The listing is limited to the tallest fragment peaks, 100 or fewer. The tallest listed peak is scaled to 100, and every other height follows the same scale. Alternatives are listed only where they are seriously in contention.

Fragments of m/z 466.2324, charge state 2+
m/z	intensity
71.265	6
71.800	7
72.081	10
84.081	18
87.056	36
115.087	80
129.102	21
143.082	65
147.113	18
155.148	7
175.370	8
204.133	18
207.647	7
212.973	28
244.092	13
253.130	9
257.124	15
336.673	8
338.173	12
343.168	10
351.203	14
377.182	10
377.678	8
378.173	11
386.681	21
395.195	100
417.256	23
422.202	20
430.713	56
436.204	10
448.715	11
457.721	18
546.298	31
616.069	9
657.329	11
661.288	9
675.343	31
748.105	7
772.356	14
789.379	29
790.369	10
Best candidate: AANEENRK [secure]
Monoisotopic mass: 930.4519 Da; Error: -1.8 ppm; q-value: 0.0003; Source protein: Adapter SH3BGRL (SH3BGRL, Q58DU7); Position in protein: 40-47; Order taken from the database: N6-R7
Explained peaks: imm(K-17) at 84.081 | imm(N) at 87.056 | a2 at 115.087 | y1-18 at 129.102 | b2 at 143.082 | y1 at 147.113 | int(NE) at 244.092 | b3 at 257.124 | y5^2 at 338.173 | y6-17^2 at 386.681 | y6^2 at 395.195 | y3 at 417.256 | y7-17^2 at 422.202 | y7^2 at 430.713 | prec-17^2 at 457.721 | y4 at 546.298 | y5-18 at 657.329 | y5 at 675.343 | y6-17 at 772.356 | y6 at 789.379

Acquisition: The biological material was derived from Bos taurus. Sample conditions: strain: German Holstein; material: kidney cortex and medulla; medium: total mixed ration, 15% crude protein. Protein digestion was performed with trypsin. Data were collected on Q Exactive HF.